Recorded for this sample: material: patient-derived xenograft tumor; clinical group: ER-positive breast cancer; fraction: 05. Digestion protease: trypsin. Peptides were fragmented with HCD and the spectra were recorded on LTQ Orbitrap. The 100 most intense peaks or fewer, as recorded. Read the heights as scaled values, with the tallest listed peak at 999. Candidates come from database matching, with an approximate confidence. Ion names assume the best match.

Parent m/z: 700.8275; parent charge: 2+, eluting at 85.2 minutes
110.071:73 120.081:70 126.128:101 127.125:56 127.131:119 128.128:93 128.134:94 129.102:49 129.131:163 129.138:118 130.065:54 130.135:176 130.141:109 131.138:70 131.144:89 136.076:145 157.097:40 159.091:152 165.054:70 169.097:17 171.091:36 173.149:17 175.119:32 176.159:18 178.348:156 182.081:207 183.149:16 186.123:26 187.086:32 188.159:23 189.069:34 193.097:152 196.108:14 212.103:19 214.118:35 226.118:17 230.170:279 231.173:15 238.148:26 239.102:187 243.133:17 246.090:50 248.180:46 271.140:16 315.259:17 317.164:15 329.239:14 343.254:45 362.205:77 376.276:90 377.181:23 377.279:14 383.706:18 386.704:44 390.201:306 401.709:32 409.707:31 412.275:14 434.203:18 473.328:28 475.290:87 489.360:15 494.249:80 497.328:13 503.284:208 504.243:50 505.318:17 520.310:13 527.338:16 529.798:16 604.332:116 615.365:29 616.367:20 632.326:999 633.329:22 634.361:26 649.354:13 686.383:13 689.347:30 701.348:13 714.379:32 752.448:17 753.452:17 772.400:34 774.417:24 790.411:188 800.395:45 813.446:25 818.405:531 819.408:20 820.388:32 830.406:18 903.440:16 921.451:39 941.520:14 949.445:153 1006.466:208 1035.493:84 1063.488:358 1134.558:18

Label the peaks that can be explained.
632.326 = b3, 818.405 = b4, 1063.488 = b7, 390.201 = b1, 230.170 = intact tag, 503.284 = b2, 1006.466 = b6, 182.081 = y1, 790.411 = a4, 239.102 = y2, 130.135 = reporter ion, 129.131 = reporter ion, 949.445 = b5, 159.091 = imm(W), 136.076 = imm(Y), 127.131 = reporter ion, 129.138 = reporter ion, 604.332 = a3, 130.141 = reporter ion, 126.128 = reporter ion, 128.134 = reporter ion, 128.128 = reporter ion, 131.144 = reporter ion, 475.290 = a2, 1035.493 = a7, 362.205 = a1, 131.138 = reporter ion, 127.125 = reporter ion, 246.090 = internal MGG, 129.102 = internal GV-28, 800.395 = b4-18, 157.097 = internal GV, 921.451 = a5, 214.118 = internal GGV, 189.069 = internal MG, 377.181 = y4-18, 633.329 = b3 13C, 819.408 = b4 13C, 243.133 = internal IE, 271.140 = internal GGVG, 231.173 = intact tag 13C

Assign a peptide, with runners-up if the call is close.
(+229.16)-C(+57.02)IEWMGGVGY
Certainty: very strong, 99%

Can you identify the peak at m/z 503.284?
At m/z 503.284 the ion is b2, which denotes the first 2 residues (CI), charge 1+.

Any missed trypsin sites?
No missed sites.

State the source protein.
Short/branched chain specific acyl-CoA dehydrogenase, mitochondrial (ACADSB, P45954, Homo sapiens), residues 385 to 394 (shared; other genes: 1).